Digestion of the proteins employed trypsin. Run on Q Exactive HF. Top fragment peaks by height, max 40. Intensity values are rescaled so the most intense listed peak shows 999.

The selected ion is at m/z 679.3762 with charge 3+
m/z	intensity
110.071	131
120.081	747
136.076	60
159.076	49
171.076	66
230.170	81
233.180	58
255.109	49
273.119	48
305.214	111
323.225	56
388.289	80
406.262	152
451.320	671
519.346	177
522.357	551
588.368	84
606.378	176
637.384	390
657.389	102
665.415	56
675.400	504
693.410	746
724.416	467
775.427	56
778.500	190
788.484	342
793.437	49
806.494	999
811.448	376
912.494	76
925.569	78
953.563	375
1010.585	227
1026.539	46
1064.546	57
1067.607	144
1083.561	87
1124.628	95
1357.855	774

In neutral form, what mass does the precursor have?
2035.107 Da, i.e. (m/z − 1.00728) × 3.

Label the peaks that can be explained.
120.081,imm(F)
159.076,int. GT
273.119,int. GGGT
305.214,whole tag
406.262,b1
451.320,y1
519.346,b2
522.357,y2
588.368,b3-H2O
606.378,b3
637.384,y3
665.415,a4
675.400,b4-H2O
693.410,b4
724.416,y4
778.500,a5
788.484,b5-H2O
793.437,y5-H2O
806.494,b5
811.448,y5
912.494,y6
925.569,a6
953.563,b6
1010.585,b7
1026.539,y8
1067.607,b8
1083.561,y9
1124.628,b9

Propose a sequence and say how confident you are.
1. [+304.2071]-TISSLFGGGTSSDAK[+304.2071] - very high

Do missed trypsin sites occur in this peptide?
None were missed.

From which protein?
Hypoxia up-regulated protein 1 (Hyou1, Q63617), residues 580 to 594.

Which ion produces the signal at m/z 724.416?
The ion observed at m/z 724.416 is y4. It represents the last 4 residues (SDAK), charge 1+.